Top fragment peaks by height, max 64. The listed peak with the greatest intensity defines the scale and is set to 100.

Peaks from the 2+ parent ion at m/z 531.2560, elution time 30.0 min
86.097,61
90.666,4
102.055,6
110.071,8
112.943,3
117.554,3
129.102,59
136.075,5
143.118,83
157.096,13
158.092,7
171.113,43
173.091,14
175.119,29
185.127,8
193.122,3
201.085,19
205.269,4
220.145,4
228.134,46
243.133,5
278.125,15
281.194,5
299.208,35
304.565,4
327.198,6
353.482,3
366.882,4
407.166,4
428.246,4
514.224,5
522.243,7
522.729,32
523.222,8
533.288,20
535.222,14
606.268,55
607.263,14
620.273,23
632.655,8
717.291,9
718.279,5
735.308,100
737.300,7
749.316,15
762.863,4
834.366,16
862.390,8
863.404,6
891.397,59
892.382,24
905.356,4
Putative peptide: GLGVEAQECR
How sure: 0.99
Chemical formula: C42H72N14O16S; Precursor error: +0.3 ppm; Intensity explained: 74%; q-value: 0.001; Source protein: Phycobiliprotein ApcE (apcE, Q55544); Position in protein: 400-409; Precursor neutral mass: 1060.497 Da; Order not shown by the fragments: G1-L2
Peak assignments:
- 86.097: immonium L/I
- 102.055: immonium E
- 129.102: GV-CO internal
- 143.118: a2
- 157.096: GV internal
- 158.092: y1-NH3
- 171.113: b2
- 173.091: EA-CO internal
- 175.119: y1
- 201.085: EA internal
- 228.134: b3
- 278.125: y2
- 299.208: a4
- 327.198: b4
- 407.166: y3
- 522.243: parent-H2O++
- 535.222: y4
- 606.268: y5
- 717.291: y6-H2O
- 718.279: y6-NH3
- 735.308: y6
- 834.366: y7
- 891.397: y8

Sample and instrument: The sample was taken from Synechocystis sp. PCC 6803 substr. GT-S. Conditions of this sample: treatment: BS3 chemical cross-linking. The digest was prepared with trypsin. Mass spectrometer: Q Exactive HF.